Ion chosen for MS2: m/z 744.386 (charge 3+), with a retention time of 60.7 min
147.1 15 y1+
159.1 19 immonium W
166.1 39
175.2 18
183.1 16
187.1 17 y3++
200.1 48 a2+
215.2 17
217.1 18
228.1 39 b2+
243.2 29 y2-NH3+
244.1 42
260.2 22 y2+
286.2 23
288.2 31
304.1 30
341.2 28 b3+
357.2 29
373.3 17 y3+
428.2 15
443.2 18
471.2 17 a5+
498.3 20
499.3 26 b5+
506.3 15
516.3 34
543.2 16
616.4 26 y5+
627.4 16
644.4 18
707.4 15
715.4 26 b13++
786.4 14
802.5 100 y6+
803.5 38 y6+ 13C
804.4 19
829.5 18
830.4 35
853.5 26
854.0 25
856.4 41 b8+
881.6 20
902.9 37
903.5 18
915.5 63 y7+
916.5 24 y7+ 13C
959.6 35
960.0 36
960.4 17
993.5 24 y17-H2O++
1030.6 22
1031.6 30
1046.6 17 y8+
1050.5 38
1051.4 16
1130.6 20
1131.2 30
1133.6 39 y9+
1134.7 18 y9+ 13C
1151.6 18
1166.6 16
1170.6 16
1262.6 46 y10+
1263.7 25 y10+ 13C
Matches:
- NLIGTNNEIESMLWNELLK - very high
Mods: none; Formula: C98H159N25O32S; Theoretical neutral mass: 2230.1304 Da; Intensity explained: 45%; Backbone bonds with an ion: 13 of 18; From protein: Sulfatase (Nmar_0156, A9A1T3); Protein positions: 351-369

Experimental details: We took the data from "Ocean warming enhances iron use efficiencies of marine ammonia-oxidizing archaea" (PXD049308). Source organism: Nitrosopumilus maritimus SCM1. Sample details: strain: SCM1; material: whole cells; medium: trace metal clean medium with 1 mM ammonia. Enzyme used for proteolysis: trypsin. MS instrument: Orbitrap Fusion. Fragment tolerance: 0.5 m/z.